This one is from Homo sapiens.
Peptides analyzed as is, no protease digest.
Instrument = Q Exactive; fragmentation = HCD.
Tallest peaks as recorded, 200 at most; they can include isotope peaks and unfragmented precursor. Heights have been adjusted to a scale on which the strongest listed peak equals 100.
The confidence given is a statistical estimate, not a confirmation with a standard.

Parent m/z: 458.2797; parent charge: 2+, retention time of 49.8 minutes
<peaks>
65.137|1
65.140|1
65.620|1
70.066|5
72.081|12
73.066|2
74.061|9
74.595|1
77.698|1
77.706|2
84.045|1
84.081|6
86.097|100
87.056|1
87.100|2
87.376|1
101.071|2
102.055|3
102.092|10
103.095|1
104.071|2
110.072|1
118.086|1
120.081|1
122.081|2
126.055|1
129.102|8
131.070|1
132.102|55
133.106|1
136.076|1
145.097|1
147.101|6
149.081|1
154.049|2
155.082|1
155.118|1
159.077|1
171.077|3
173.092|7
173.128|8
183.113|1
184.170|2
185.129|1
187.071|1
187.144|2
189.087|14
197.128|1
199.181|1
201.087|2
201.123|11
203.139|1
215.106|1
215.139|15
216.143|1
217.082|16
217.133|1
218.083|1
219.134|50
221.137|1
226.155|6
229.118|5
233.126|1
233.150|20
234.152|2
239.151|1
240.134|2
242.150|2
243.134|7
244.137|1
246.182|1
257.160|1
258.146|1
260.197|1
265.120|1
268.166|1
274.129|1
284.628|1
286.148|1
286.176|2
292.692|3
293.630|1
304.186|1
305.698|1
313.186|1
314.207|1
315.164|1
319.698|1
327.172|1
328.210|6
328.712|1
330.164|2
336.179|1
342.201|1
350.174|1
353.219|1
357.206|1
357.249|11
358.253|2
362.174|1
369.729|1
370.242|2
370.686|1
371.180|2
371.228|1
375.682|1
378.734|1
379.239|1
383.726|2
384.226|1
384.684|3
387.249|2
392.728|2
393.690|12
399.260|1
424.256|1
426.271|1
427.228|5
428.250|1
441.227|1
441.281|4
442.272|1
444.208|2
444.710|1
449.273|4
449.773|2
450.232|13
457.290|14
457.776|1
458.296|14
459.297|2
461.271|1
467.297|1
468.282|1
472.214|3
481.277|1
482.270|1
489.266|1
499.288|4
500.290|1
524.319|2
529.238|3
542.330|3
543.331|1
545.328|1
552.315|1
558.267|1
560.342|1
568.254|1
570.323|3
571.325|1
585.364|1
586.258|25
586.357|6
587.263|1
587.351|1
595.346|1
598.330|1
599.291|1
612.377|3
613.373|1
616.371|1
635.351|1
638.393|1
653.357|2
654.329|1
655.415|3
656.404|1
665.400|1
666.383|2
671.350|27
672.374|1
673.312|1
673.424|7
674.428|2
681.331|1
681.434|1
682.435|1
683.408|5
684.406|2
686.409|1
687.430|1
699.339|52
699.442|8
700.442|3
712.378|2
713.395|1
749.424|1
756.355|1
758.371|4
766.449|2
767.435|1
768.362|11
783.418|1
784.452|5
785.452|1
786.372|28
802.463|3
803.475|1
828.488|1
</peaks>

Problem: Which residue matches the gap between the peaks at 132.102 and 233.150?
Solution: Gap 101.048: threonine (T), residue mass 101.048.

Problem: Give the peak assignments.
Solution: 74.061 is Imm-T, 84.045 is Imm-E-H2O, 84.081 is Imm-K-NH3, 86.097 is Imm-L/I, 87.100 is Imm-L/I+i, 101.071 is Imm-Q, 102.055 is Imm-E, 132.102 is y1, 133.106 is y1+i, 215.139 is a2, 216.143 is a2+i, 233.150 is y2, 234.152 is y2+i, 243.134 is b2, 244.137 is b2+i, 286.176 is y3-H2O, 304.186 is y3, 313.186 is QIA internal, 328.210 is y6-H2O²⁺, 328.712 is y6-H2O²⁺+i, 353.219 is b3-H2O, 370.242 is KQI internal, 371.228 is b3, 383.726 is b7-H2O²⁺, 384.226 is b7-H2O²⁺+i, 392.728 is b7²⁺, 399.260 is y4-H2O, 441.281 is KQIA internal, 449.273 is parent-H2O²⁺, 449.773 is parent-H2O²⁺+i, 481.277 is b4-H2O, 499.288 is b4, 500.290 is b4+i, 545.328 is y5, 595.346 is b5-NH3, 612.377 is b5, 655.415 is y6-H2O, 665.400 is b6-H2O, 666.383 is b6-NH3, 673.424 is y6, 674.428 is y6+i, 683.408 is b6, 684.406 is b6+i, 766.449 is b7-H2O, 767.435 is b7-NH3, 784.452 is b7, 785.452 is b7+i, 802.463 is y7

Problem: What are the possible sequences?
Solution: LEKQIATL - high; alternatively LEQKLATL - very low
More than one sequence is compatible with the scan.
Apparently also in the isolation window: REGEGGLSL (2+, m/z 459.24): 219.134 is y2, 286.148 is b2, 472.214 is b4, 529.238 is b5, 586.258 is b6, 699.339 is b7, 786.372 is b8